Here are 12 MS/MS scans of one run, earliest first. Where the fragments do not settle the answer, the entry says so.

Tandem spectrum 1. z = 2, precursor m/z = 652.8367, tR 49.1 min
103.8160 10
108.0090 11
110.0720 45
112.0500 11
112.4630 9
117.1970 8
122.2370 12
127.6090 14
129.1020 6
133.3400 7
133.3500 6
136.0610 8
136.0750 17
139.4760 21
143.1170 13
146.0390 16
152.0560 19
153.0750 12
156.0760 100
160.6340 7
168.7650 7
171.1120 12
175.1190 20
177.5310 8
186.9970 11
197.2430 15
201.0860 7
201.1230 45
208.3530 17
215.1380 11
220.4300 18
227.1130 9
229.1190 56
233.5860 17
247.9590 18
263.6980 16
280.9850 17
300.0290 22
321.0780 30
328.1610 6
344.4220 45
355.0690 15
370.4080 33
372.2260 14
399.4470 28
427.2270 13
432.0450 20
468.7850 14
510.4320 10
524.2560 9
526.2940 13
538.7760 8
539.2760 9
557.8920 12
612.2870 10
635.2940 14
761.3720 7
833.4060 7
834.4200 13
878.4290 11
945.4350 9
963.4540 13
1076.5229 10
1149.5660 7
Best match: VELENGHVVTAH (prob. 0.99)
Matched intensity: 33% | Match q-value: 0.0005 | Protein: Translation initiation factor IF-1 (infA, P69224) | Peptide ends: one end was not made by the enzyme
Peaks accounted for: Imm-H 110.0720, y1 156.0760, a2 201.1230, y2 227.1130, b2 229.1190, y3 328.1610, y4 427.2270, y5 526.2940, y10(2+) 538.7760, y10(2+) iso1 539.2760, y8 834.4200, b8 878.4290, y9-H2O 945.4350, y9 963.4540

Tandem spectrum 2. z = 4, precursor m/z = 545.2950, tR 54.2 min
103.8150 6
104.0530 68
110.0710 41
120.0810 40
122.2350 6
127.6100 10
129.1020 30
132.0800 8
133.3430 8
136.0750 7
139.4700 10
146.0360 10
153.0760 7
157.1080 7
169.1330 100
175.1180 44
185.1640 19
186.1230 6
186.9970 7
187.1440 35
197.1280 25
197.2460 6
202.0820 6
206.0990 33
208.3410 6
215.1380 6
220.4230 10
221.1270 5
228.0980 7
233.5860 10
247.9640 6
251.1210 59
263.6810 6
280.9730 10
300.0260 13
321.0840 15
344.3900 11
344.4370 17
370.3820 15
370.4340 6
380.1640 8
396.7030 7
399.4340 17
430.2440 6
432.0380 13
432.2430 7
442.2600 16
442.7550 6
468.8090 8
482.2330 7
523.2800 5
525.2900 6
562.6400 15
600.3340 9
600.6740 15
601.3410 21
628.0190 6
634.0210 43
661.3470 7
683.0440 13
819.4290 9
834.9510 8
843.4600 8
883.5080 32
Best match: PVGSTVHNVEM[Oxidation]KPGKGGQLAR (prob. 0.45)
Peaks accounted for: Imm-M 104.0530, Imm-H 110.0710, y1-H2O 157.1080, a2 169.1330, y1 175.1180, b2 197.1280, b8(2+) 396.7030, y9(2+) 442.2600, y6 601.3410, y19(3+) 661.3470, y15(2+) 819.4290, y9 883.5080

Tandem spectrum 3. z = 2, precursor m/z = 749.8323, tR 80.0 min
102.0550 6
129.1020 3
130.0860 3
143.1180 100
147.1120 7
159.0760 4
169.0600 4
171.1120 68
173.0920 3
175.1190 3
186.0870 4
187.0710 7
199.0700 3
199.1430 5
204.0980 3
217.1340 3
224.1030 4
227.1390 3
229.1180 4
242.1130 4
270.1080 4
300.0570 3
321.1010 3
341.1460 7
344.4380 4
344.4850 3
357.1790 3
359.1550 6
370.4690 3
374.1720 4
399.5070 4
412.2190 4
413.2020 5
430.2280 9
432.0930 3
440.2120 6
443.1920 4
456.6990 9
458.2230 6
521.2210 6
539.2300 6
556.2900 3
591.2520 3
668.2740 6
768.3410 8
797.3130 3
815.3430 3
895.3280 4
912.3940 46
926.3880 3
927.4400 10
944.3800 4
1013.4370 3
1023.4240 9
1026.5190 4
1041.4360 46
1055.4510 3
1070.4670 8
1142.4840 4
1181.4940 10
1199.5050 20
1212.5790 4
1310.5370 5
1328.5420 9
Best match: AVEGTPFEC[Glutathione]LK (prob. 0.90)
Matched intensity: 64% | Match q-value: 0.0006 | Protein: Large ribosomal subunit protein uL10 (rplJ, P0A7J5)
Peaks accounted for: Imm-E 102.0550, y1-H2O 129.1020, y1-NH3 130.0860, a2 143.1180, y1 147.1120, internal-GT 159.0760, internal-EG-H2O 169.0600, b2 171.1120, internal-EG 187.0710, internal-VE 229.1180, b4 357.1790, internal-PFE 374.1720, a5 430.2280, b5-H2O 440.2120, b5 458.2230, y6(2+) 521.2210, y8-H2O(2+) 591.2520, y3 668.2740, y4 797.3130, internal-PFEC[Glutathione]L 895.3280, y5 944.3800, y6-H2O 1023.4240, y6 1041.4360, y7 1142.4840, y8-H2O 1181.4940, y8 1199.5050, y9-H2O 1310.5370, y9 1328.5420

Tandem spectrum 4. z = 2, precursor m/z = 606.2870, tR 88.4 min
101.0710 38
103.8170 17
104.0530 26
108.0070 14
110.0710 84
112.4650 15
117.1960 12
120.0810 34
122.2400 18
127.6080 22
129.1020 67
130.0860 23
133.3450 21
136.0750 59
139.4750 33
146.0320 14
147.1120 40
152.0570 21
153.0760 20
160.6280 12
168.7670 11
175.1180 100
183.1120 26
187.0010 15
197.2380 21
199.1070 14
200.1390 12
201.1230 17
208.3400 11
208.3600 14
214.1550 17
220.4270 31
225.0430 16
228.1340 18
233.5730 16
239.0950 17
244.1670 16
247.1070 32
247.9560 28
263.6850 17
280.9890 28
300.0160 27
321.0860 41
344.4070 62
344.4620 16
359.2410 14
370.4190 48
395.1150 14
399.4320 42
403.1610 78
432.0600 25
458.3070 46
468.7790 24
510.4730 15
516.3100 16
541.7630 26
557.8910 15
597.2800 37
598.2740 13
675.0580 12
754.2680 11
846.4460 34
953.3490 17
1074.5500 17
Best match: ENEPFDVALR plus a sodium ion in place of a proton (+21.982 Da), site not determined (prob. 0.25)
Peaks accounted for: Imm-F 120.0810, y1 175.1180, y3 359.2410, b3 395.1150, y4 458.3070, precursor-H2O(2+) 597.2800, b6 754.2680

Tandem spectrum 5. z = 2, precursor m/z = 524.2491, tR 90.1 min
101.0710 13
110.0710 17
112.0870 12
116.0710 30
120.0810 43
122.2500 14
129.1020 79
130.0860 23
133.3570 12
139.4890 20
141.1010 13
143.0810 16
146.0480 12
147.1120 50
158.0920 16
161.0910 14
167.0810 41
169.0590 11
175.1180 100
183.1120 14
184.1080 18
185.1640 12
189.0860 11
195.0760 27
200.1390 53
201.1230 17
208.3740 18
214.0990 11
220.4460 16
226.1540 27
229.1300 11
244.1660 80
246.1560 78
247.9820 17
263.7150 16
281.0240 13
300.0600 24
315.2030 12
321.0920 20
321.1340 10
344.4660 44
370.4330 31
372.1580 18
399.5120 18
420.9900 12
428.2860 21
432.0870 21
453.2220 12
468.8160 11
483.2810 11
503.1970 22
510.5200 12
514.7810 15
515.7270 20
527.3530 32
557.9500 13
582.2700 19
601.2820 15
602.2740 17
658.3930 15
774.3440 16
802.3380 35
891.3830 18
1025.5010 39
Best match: no peptide assigned

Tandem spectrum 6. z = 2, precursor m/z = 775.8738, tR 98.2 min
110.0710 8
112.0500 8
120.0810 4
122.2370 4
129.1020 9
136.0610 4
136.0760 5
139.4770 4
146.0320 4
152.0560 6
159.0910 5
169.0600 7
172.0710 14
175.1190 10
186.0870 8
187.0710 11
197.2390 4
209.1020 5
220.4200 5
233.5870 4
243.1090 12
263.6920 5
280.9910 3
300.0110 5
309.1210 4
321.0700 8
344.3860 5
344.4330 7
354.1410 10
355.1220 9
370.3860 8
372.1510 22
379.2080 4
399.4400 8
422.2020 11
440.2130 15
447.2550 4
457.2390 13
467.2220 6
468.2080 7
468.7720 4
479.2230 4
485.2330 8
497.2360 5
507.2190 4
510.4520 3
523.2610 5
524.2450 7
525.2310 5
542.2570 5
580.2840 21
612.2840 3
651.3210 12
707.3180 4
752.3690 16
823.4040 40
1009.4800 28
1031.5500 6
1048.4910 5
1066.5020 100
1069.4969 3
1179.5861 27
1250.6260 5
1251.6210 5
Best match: QGN[Deamidated]ALGWATAGGSGFR (prob. 0.95)
Matched intensity: 65% | Protein: Small ribosomal subunit protein uS11 (rpsK, P0A7S1)
Peaks accounted for: Imm-F 120.0810, Imm-W 159.0910, b2-NH3 169.0600, y1 175.1190, b2 186.0870, internal-N[Deamidated]A 187.0710, b4-H2O 354.1410, b4-NH3 355.1220, b4 372.1510, y3 379.2080, a5 457.2390, b5-H2O 467.2220, b5-NH3 468.2080, b5 485.2330, y5 523.2610, b6-H2O 524.2450, b6-NH3 525.2310, b6 542.2570, y6 580.2840, y7 651.3210, y8 752.3690, y9 823.4040, y10 1009.4800, y11-H2O 1048.4910, y11 1066.5020, y12 1179.5861, y13 1250.6260, y13 iso1 1251.6210

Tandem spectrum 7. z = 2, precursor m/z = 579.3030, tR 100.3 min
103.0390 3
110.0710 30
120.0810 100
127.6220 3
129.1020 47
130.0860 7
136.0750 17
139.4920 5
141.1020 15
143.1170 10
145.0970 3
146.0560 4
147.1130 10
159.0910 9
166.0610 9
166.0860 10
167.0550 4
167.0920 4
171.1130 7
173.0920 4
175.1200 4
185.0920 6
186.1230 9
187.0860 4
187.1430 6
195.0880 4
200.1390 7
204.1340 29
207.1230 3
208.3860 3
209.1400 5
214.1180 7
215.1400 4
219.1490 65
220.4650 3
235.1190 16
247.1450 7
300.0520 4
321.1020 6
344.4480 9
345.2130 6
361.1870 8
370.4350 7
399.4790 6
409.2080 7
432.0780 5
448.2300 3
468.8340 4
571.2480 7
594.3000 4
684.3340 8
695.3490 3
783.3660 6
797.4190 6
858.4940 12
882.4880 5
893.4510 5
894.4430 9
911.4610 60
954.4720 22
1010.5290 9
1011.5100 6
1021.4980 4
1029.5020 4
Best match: FVNILMVDGK, carrying a sodium ion in place of a proton (+21.982 Da) at an undetermined site (prob. 0.90)
Protein: Small ribosomal subunit protein uS7 (rpsG, P66607)
Peaks accounted for: Imm-F 120.0810, y1-H2O 129.1020, y1-NH3 130.0860, y1 147.1130, y2-H2O 186.1230, y2 204.1340, internal-VN 214.1180, a2 219.1490, b2 247.1450, b3 361.1870, y5 571.2480, y6 684.3340, y7 797.4190, y8-H2O 893.4510, y8-NH3 894.4430, y8 911.4610, b8 954.4720, y9 1010.5290

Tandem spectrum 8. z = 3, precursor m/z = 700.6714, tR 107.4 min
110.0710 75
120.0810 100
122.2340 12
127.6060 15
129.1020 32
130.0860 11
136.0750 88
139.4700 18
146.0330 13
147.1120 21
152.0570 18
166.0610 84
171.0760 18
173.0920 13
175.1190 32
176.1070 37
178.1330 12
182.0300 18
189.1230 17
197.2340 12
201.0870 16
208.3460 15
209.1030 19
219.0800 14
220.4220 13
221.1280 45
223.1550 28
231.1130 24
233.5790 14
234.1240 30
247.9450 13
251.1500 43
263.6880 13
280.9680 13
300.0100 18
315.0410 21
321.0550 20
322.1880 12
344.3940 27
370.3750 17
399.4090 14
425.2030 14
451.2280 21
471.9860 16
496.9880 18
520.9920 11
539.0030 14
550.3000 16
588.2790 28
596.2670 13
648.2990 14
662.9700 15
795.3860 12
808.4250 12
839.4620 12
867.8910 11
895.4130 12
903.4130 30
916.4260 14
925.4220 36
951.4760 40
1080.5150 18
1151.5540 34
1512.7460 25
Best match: IHAEVPLSEMFGYATQLR plus a potassium ion in place of a proton (+37.956 Da), site not determined (prob. 0.40)
Peaks accounted for: Imm-H 110.0710, Imm-F 120.0810, Imm-Y 136.0750, y1 175.1190, a2 223.1550, b2 251.1500, b3 322.1880, b4 451.2280, b5 550.3000, y7 808.4250, y16-H2O(2+) 916.4260, y16(2+) 925.4220

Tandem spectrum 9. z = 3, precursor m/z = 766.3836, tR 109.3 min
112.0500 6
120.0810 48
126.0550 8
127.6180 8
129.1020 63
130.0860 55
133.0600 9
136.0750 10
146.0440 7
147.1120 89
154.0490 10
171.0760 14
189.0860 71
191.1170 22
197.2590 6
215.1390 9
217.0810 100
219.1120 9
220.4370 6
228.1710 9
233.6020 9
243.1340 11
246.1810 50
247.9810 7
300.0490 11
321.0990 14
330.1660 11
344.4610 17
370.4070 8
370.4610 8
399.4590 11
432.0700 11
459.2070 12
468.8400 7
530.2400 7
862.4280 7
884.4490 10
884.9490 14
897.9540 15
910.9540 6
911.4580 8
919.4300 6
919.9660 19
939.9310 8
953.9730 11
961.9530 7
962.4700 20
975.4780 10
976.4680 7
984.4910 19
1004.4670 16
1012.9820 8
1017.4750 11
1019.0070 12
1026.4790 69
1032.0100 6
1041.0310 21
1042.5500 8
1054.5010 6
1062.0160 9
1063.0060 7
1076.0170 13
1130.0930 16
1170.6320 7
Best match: SELEAFEVALENVRPTVEVK and a calcium ion in place of two protons (+37.947 Da), position not fixed by the fragments (prob. 0.40)
Peaks accounted for: Imm-F 120.0810, y1-H2O 129.1020, y1-NH3 130.0860, y1 147.1120, a2 189.0860, internal-AF-CO 191.1170, internal-EL-CO 215.1390, b2 217.0810, internal-AF 219.1120, y2-H2O 228.1710, internal-EL 243.1340, y2 246.1810, b3 330.1660, b4 459.2070, b5 530.2400, y15(2+) 884.4490, y15(2+) iso1 884.9490, y16-H2O(2+) 910.9540, y16-NH3(2+) 911.4580, y16(2+) 919.9660, b17(2+) 961.9530, y17-H2O(2+) 975.4780, y17(2+) 984.4910, b18-H2O(2+) 1017.4750, b18(2+) 1026.4790, y18-H2O(2+) 1032.0100, y18(2+) 1041.0310, b19(2+) 1076.0170, y10 1170.6320

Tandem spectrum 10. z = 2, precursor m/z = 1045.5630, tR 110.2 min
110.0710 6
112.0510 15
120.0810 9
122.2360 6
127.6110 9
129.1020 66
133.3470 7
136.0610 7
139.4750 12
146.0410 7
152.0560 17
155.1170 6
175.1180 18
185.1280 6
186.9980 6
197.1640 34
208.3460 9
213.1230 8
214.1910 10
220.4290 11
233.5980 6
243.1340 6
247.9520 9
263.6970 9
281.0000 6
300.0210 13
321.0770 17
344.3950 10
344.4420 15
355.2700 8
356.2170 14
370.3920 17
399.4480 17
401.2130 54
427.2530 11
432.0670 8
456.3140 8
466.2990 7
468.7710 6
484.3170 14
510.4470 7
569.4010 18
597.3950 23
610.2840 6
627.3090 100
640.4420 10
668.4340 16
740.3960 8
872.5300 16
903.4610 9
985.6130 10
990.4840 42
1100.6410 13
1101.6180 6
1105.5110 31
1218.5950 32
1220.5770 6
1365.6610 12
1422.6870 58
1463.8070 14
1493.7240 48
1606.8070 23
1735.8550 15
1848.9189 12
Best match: KILELAGFLDSYIPEPER (prob. 0.99)
Matched intensity: 64% | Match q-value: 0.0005 | Protein: Elongation factor Tu (tufA, P0A6N3) | Peptide ends: one end was not made by the enzyme
Peaks accounted for: Imm-F 120.0810, y1 175.1180, internal-LA 185.1280, a2 214.1910, internal-LE 243.1340, b3 355.2700, internal-ILE 356.2170, y3 401.2130, internal-LELA 427.2530, a4 456.3140, b4-H2O 466.2990, b4 484.3170, a5 569.4010, b5 597.3950, y5-NH3 610.2840, y5 627.3090, a6 640.4420, b6 668.4340, y6 740.3960, b8 872.5300, y7 903.4610, b9 985.6130, y8 990.4840, b10 1100.6410, y9 1105.5110, y10 1218.5950, y11 1365.6610, y12 1422.6870, b13 1463.8070, y13 1493.7240, y14 1606.8070, y15 1735.8550, y16 1848.9189

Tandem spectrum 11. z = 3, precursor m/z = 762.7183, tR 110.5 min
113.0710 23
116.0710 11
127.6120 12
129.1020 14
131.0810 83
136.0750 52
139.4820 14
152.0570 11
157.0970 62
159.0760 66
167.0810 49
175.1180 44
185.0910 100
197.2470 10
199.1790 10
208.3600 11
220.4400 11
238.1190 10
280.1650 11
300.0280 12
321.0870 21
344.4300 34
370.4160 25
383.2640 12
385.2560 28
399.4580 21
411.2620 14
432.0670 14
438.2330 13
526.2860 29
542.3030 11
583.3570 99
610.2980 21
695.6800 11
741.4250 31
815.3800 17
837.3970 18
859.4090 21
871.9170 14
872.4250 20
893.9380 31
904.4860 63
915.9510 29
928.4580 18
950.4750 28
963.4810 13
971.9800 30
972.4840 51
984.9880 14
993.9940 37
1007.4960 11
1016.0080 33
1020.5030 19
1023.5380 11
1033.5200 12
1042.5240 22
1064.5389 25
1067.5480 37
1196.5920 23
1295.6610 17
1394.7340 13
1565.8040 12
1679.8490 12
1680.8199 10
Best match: ASPSLLDGIVVEYYGTPTPLR with a potassium ion in place of a proton (+37.956 Da) (unlocalised) (prob. 0.90)
Protein: Ribosome-recycling factor (frr, P0A807)
Peaks accounted for: a2 131.0810, Imm-Y 136.0750, internal-SP-CO 157.0970, b2 159.0760, internal-SP-H2O 167.0810, y1 175.1180, internal-SP 185.0910, b3-H2O 238.1190, y3 385.2560, internal-PSLL 411.2620, b5-H2O 438.2330, y5 583.3570, y7 741.4250, y15(2+) 859.4090, y8 904.4860, y16(2+) 915.9510, y17-H2O(2+) 963.4810, y17(2+) 972.4840, y18-NH3(2+) 1007.4960, y18(2+) 1016.0080, y19(2+) 1064.5389, y9 1067.5480, y10 1196.5920, y11 1295.6610, y12 1394.7340

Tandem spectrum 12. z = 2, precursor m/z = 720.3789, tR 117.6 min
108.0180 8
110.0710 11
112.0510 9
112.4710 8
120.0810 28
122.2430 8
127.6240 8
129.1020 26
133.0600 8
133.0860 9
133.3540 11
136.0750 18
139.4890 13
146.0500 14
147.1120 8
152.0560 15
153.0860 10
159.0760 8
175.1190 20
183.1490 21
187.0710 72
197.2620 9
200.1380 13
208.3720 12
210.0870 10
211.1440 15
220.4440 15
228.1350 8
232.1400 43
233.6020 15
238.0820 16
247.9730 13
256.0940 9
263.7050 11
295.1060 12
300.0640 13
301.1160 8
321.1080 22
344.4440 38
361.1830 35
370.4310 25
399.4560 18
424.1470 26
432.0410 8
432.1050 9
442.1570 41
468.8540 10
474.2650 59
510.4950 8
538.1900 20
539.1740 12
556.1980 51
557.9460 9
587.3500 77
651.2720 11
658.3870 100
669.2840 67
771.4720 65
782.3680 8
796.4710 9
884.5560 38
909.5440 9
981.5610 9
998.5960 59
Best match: GN[Ammonia-loss]TGENLLALLEGR (prob. 0.70)
Peaks accounted for: internal-TG 159.0760, y1 175.1190, internal-GE 187.0710, internal-NL-CO 200.1380, internal-NL 228.1350, y2 232.1400, b3-H2O 238.0820, b3 256.0940, b4-H2O 295.1060, internal-GEN 301.1160, y3 361.1830, b5-H2O 424.1470, b5 442.1570, y4 474.2650, b6-H2O 538.1900, b6-NH3 539.1740, b6 556.1980, y5 587.3500, b7-H2O 651.2720, y6 658.3870, b7 669.2840, y7 771.4720, b8 782.3680, y8 884.5560, y9 998.5960

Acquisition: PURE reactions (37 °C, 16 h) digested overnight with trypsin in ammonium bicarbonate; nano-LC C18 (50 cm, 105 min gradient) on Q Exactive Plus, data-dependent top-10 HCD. Digestion: trypsin.